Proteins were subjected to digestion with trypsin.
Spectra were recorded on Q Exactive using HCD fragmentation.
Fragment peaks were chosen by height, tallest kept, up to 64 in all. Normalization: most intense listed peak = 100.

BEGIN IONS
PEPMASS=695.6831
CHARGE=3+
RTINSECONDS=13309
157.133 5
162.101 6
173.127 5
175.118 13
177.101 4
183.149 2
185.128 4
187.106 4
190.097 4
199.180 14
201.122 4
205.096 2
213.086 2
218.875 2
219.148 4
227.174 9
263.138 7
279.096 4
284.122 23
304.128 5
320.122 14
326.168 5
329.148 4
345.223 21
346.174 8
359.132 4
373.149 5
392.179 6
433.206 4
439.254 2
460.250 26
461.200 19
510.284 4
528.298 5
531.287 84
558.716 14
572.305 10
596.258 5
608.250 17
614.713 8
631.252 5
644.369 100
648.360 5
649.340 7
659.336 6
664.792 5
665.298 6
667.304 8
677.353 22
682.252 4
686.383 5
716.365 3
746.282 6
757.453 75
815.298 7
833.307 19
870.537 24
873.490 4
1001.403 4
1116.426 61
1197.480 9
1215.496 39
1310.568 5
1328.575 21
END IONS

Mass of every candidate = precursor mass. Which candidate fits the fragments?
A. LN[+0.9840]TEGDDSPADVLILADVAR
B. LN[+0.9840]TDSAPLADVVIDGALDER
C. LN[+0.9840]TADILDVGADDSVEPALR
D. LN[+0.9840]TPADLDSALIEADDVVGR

Option A. How many b and y ions does each candidate match? 14 for A, 1 for B, 1 for C and 1 for D.

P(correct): 0.95
Fragment matches: 175.118 y1+ | 345.223 y3+ | 460.250 y4+ | 531.287 y5+ | 644.369 y6+ | 757.453 y7+ | 870.537 y8+ | 631.252 b6+ | 746.282 b7+ | 833.307 b8+ | 1001.403 b10+ | 1116.426 b11+ | 1215.496 b12+ | 1328.575 b13+ | 815.298 b8-H2O+ | 1197.480 b12-H2O+ | 1310.568 b13-H2O+ | 201.122 a2+ | 157.133 int. LA-CO | 185.128 int. LA | 199.180 int. LI-CO | 227.174 int. LI | 284.122 int. PAD